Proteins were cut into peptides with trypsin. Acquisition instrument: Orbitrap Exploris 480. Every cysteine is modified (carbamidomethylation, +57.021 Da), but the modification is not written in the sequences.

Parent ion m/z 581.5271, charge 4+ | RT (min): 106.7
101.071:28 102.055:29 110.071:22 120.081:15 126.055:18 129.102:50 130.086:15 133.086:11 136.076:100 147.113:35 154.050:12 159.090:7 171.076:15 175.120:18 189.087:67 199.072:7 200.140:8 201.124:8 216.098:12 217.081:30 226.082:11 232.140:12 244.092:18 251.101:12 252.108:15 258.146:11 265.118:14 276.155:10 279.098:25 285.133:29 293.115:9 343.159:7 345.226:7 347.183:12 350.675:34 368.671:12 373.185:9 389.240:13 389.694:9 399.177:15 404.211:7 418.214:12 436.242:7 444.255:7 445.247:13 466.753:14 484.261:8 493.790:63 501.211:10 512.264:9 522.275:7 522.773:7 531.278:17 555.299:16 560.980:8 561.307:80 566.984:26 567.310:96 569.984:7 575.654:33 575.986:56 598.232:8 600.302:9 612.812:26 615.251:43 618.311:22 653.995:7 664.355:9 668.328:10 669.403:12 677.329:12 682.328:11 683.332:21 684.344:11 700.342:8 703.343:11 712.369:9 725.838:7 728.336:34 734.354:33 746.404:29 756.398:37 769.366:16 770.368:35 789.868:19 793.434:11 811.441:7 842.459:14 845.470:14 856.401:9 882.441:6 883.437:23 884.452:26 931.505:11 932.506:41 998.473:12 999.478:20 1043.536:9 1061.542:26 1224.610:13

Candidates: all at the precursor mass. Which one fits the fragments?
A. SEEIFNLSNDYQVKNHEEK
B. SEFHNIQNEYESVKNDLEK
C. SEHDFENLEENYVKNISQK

Best fit: B

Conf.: very strong
Ion assignments:
imm Q	101.071
imm E	102.055
imm H	110.071
imm F	120.081
y1-H2O+	129.102
y1-NH3+	130.086
imm Y	136.076
y1+	147.113
a2+	189.087
b2-H2O+	199.072
b2+	217.081
y2-H2O+	258.146
y2+	276.155
internal NDL	343.159
y3+	389.240
internal FHN	399.177
y8++	466.753
b4+	501.211
internal FHNI	512.264
y9-H2O++	522.275
y9-H2O++ isotope	522.773
y9++	531.278
b5-NH3+	598.232
y5-H2O+	600.302
y10++	612.812
b5+	615.251
y5+	618.311
y16+++	653.995
y11-H2O++	668.328
y11++	677.329
a6+	700.342
y12-NH3++	725.838
b6+	728.336
y12++	734.354
y6+	746.404
y13-NH3++	789.868
y7+	845.470
b7+	856.401
y8+	932.506
y9-H2O+	1043.536
y9+	1061.542
y10+	1224.610